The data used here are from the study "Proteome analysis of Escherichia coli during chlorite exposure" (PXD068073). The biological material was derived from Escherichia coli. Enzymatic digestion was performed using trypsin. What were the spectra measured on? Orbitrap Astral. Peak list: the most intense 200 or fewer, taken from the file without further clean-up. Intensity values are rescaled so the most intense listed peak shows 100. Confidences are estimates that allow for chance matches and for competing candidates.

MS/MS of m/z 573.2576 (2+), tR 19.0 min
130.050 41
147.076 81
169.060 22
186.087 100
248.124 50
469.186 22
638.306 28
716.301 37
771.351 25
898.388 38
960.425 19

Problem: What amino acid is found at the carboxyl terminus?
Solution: Residue: glutamine (Q).

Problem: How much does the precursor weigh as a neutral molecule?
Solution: A neutral mass of 1144.501 Da follows from (m/z − 1.00728) × 2.

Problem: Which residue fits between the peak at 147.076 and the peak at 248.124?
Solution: Between the peaks lies a gap of 101.048, matching threonine (T), for which the residue mass is 101.048.

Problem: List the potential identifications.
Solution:
#1 ANMLAHMETQ, 99%

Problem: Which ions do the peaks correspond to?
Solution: y1-NH3 (130.050) | y1 (147.076) | b2-NH3 (169.060) | b2 (186.087) | y2 (248.124) | internal AHME (469.186) | b6 (638.306) | y6 (716.301) | b8 (898.388) | y8 (960.425)

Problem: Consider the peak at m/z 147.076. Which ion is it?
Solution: m/z 147.076 is labelled y1, which refers to the last residue (Q), charge 1+.

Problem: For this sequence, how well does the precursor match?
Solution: The theoretical m/z is 573.2575, which gives an error of +0.1 ppm.

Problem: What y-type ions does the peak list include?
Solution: y1, y2, y6 and y8.